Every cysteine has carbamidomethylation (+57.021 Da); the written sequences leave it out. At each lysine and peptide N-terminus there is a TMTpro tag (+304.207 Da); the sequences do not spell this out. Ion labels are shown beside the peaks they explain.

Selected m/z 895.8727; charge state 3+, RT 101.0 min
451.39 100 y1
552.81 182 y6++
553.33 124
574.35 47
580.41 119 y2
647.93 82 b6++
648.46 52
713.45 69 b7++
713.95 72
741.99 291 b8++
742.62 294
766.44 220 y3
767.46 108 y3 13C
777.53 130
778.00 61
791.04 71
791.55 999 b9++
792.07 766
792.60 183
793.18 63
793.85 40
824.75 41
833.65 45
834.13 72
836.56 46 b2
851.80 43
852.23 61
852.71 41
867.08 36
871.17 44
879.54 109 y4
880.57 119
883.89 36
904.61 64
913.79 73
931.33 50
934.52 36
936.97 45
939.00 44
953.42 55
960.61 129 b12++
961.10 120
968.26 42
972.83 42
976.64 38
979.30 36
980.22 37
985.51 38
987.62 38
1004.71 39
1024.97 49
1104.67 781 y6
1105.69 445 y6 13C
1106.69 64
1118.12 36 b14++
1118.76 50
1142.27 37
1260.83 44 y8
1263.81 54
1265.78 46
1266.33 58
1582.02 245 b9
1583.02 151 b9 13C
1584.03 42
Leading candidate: VKPTIFMGVPQIWEK
How sure: high, 99%
PTMs: only the fixed ones | Molecular formula: C109[13C]21H208N22[15N]6O29S | Explained intensity: 53% | Backbone bonds with an ion: 9 of 14 | Measured neutral mass: 2684.596 Da

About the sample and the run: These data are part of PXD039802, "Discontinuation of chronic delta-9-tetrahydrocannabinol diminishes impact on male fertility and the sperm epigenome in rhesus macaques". The material is from Macaca mulatta. Adult male rhesus macaques consumed daily THC edibles with stepwise dose increases, then stopped THC; each animal served as its own control. Seminal fluid was sampled before THC, at moderate and heavy THC doses, and after discontinuation, and compared by TMT quantitative proteomics. enzyme=trypsin. What were the spectra measured on? Orbitrap Fusion. Fragments were measured at unit resolution, so match them within 0.5 m/z.